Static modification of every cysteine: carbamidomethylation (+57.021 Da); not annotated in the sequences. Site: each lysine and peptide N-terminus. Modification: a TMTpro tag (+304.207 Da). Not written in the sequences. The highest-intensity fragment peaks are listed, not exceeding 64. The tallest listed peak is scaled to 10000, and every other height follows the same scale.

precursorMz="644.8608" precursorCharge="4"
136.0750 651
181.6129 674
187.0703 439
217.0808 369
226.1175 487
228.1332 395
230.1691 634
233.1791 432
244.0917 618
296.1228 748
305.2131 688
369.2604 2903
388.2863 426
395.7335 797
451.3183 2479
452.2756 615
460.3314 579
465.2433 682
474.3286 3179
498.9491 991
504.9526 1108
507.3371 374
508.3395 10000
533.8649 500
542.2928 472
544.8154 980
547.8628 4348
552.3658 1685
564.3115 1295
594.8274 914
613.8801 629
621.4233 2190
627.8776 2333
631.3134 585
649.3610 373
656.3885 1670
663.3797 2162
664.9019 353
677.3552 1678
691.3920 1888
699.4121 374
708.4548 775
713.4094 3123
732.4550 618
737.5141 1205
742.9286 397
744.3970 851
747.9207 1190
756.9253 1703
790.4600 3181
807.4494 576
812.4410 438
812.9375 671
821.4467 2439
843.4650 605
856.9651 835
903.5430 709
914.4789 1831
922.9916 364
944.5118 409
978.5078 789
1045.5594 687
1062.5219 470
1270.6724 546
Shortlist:
#1 KPLFCGNSEADQLGK - high
Modified residues: only the fixed ones
Monoisotopic mass: 2575.4250 Da
Intensity explained: 58%
Backbone bonds with an ion: 13 of 14
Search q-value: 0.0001
Protein: Cyclin-dependent kinase 4 (CDK4, P11802)
Measured neutral mass: 2575.414 Da
Order not shown by the fragments: P2-L3
Identified fragments: 187.0703 internal AD, 217.0808 internal SE, 244.0917 internal DQ, 305.2131 intact tag, 369.2604 b1 2+, 451.3183 y1, 474.3286 b3 2+, 508.3395 y2, 547.8628 b4 2+, 621.4233 y3, 627.8776 b5 2+, 656.3885 b6 2+, 713.4094 b7 2+, 732.4550 y4-NH3, 737.5141 b1, 747.9207 b8-H2O 2+, 756.9253 b8 2+, 812.4410 b9-H2O 2+, 812.9375 b9-NH3 2+, 821.4467 b9 2+, 856.9651 b10 2+, 914.4789 b11 2+, 978.5078 b12 2+

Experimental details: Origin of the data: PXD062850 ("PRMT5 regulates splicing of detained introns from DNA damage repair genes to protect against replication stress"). organism=Homo sapiens. The sample: material: Merkel cell carcinoma cells. Proteolysis: trypsin. The fragmentation method was HCD, and the measurements were made on Orbitrap Eclipse.